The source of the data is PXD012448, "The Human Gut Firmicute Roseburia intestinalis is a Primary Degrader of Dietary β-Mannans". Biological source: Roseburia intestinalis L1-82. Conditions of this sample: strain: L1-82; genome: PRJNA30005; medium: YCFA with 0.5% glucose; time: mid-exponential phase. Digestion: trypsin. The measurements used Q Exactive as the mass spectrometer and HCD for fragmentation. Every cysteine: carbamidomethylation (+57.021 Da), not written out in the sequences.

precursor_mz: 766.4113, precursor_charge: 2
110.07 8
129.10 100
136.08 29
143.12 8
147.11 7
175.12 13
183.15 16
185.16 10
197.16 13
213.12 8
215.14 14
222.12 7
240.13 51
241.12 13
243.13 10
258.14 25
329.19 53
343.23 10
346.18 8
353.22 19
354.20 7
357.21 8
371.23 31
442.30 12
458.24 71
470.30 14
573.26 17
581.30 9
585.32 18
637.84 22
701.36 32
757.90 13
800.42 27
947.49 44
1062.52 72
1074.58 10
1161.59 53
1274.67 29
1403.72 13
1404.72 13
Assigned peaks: y1 at 175.12, y3 at 329.19, y4 at 458.24, y5 at 573.26, y6 at 701.36, y7 at 800.42, y8 at 947.49, y9 at 1062.52, y10 at 1161.59, y10²⁺ at 581.30, y11 at 1274.67, y11²⁺ at 637.84, y12 at 1403.72, b2 at 258.14, b3 at 371.23, b4 at 470.30, b5 at 585.32, b9 at 1074.58, b2-H2O at 240.13, b2-NH3 at 241.12, b3-H2O at 353.22, b3-NH3 at 354.20, a3 at 343.23, a4 at 442.30, precursor-NH3²⁺ at 757.90, internal EI-CO at 215.14, internal EI at 243.13, y12 M+1 at 1404.72
Likeliest peptide: KEIVDFVKDEGPR - almost certain
Molecular formula: C68H110N18O22
Theoretical neutral mass: 1530.8042 Da
Precursor error: +2.5 ppm
Explained intensity: 76%
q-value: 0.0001
Precursor neutral mass: 1530.808 Da
Residues the ladder does not order: G11-P12